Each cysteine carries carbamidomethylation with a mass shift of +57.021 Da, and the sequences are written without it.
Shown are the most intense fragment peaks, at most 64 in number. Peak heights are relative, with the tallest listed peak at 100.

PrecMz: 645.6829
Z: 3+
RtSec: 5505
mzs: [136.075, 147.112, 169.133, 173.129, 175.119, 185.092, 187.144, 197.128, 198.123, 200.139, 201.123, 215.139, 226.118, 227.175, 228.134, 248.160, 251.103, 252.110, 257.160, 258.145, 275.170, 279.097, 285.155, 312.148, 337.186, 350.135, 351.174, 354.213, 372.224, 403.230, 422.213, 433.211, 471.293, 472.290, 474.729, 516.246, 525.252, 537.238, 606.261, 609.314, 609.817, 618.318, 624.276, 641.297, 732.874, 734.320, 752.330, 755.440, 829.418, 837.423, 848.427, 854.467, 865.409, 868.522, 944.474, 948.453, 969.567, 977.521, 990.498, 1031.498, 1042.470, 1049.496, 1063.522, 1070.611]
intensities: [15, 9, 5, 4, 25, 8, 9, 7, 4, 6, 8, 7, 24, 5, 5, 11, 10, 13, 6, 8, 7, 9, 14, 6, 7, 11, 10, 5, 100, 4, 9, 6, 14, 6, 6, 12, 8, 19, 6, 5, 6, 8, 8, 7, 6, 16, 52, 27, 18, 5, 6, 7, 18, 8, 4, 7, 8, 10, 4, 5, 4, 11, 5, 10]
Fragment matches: 147.112 is y1 +K, 275.170 is y2 +Q, 372.224 is y3 +P, 471.293 is y4 +V, 755.440 is y7 +GNL, 868.522 is y8 +I, 969.567 is y9 +T, 1070.611 is y10 +T, 252.110 is b2 +HN, 351.174 is b3 +V, 422.213 is b4 +A, 537.238 is b5 +D, 624.276 is b6 +S, 752.330 is b7 +Q, 865.409 is b8 +I, 433.211 is b8 2+, 732.874 is b14 2+, 257.160 is y2-H2O, 258.145 is y2-NH3, 354.213 is y3-H2O, 606.261 is b6-H2O, 734.320 is b7-H2O, 948.453 is b9-H2O, 474.729 is b9-H2O 2+, 1049.496 is b10-H2O, 525.252 is b10-H2O 2+, 837.423 is a8, 169.133 is int VP-CO, 187.144 is int IT-CO, 197.128 is int VP, 198.123 is int PQ-CO, 200.139 is int NL-CO, 215.139 is int IT, 226.118 is int PQ, 228.134 is int NL, 285.155 is int NVA
Proposed sequence: HNVADSQITTIGNLVPQK
Reliability: 99%
PTMs: none | Elemental formula: C83H139N25O28 | Theoretical neutral mass: 1934.0221 Da | Bond coverage: 14 of 17 | Measured neutral mass: 1934.027 Da | Order taken from the database: H1-N2, G12-L14

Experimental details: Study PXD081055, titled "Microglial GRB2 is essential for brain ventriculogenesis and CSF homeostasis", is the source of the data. The sample under study is from Mus musculus. Proteolytic enzyme: trypsin. MS2 spectra: HCD, acquired on Q Exactive Plus.